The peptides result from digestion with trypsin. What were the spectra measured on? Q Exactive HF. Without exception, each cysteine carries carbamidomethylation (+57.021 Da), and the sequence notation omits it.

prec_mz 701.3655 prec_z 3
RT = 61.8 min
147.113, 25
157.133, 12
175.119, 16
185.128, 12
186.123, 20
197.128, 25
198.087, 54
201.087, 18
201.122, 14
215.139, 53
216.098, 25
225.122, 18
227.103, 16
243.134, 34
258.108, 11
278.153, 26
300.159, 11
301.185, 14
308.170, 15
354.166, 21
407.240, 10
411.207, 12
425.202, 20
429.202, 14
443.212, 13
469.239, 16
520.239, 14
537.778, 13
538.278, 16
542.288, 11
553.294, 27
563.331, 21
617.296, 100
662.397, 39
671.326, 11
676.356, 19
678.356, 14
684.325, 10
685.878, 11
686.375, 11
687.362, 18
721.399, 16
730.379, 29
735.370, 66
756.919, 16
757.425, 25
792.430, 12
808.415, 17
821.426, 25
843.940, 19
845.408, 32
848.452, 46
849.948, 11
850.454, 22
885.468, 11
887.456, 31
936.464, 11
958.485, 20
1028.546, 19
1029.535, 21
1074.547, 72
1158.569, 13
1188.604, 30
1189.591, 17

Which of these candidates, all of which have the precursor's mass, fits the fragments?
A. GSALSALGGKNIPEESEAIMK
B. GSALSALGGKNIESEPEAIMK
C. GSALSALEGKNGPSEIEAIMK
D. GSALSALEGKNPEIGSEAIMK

The peptide is GSALSALEGKNPEIGSEAIMK (D).

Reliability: very strong, 99%
Matched peaks: 147.113 is y1 | 278.153 is y2 | 678.356 is y6 | 735.370 is y7 | 848.452 is y8 | 1074.547 is y10 | 537.778 is y10^2 | 1188.604 is y11 | 687.362 is y13^2 | 808.415 is y15^2 | 843.940 is y16^2 | 887.456 is y17^2 | 216.098 is b3 | 1028.546 is b11 | 198.087 is b3-H2O | 469.239 is b6-H2O | 538.278 is y10^2 13C